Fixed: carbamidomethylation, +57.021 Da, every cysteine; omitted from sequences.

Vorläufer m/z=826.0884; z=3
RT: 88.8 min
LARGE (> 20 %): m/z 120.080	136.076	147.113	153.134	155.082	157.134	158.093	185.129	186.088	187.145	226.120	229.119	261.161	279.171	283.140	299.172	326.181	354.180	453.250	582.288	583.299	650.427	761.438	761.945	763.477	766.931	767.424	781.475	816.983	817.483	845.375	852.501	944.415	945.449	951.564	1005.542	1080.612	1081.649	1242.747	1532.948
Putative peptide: NAIDDGCVVPGAGAVEVAMAEALIK[+6.0201] (very likely)
Elemental formula: C99[13C]6H176N28O36S2
Calculated mass: 2475.2445 Da
Precursor error: -0.4 ppm
Share of listed intensity explained: 48%
Backbone bonds with an ion: 9 of 24
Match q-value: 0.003
Source protein: T-complex protein 1 subunit zeta (CCT6A, P40227)
Taxon: Homo sapiens
Precursor neutral mass: 2475.243 Da
Peak identities: 153.134 (y1), 158.093 (a2), 186.088 (b2), 226.120 (internal PGA), 283.140 (internal PGAG), 299.172 (b3), 354.180 (internal PGAGA), 453.250 (internal PGAGAV), 650.427 (y6), 766.931 (y16(2+)), 767.424 (y16(2+)+i), 781.475 (y7), 852.501 (y8), 944.415 (b9), 951.564 (y9), 1080.612 (y10)

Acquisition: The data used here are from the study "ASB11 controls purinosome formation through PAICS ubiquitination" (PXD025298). Taxon: Homo sapiens. The sample: material: kidney cells; treatment: proteasome inhibitor MG132; dose: 1 mM; time: 16 hours; medium: SILAC DMEM with 10% dialyzed fetal bovine serum; extract: K-ε-GG ubiquitin remnant peptide enrichment; method: SILAC (heavy Arg10/Lys6 vs light), Orbitrap Elite; silac mix: ASB11 overexpression (heavy) vs empty vector (light). Digested with trypsin. The fragments were produced by HCD.